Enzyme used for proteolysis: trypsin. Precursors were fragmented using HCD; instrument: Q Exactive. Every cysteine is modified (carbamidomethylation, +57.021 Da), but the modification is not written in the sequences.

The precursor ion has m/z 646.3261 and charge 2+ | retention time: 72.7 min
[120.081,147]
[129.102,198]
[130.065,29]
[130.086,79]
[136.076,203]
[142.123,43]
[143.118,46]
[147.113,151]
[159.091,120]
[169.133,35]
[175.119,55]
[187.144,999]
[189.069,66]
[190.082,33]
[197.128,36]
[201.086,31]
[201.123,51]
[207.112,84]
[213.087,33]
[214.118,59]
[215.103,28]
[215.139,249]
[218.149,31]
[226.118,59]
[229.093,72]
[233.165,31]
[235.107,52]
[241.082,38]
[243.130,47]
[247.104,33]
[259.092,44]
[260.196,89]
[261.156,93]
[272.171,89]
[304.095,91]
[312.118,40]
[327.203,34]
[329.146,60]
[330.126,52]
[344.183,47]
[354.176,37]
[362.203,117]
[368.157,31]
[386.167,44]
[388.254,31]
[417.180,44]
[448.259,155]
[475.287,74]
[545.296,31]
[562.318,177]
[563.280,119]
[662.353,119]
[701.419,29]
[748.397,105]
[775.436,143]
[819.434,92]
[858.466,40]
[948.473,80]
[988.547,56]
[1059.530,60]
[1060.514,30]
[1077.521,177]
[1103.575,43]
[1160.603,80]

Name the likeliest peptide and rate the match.
* TLEEAWSLTNK: strong, 90%

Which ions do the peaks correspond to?
y(1)-H2O (129.10) | y(1)-NH3 (130.09) | y(1) (147.11) | imm W (159.09) | a(2) (187.14) | b(2)-H2O (197.13) | int EA (201.09) | int SL (201.12) | b(2) (215.14) | int EE-H2O (241.08) | int EE (259.09) | y(2) (261.16) | b(3) (344.18) | y(3) (362.20) | y(4) (475.29) | y(5)-NH3 (545.30) | y(5) (562.32) | y(6) (748.40) | y(7) (819.43) | y(8) (948.47) | y(9) (1077.52)

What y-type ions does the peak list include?
y1, y2, y3, y4, y5, y6, y7, y8 and y9.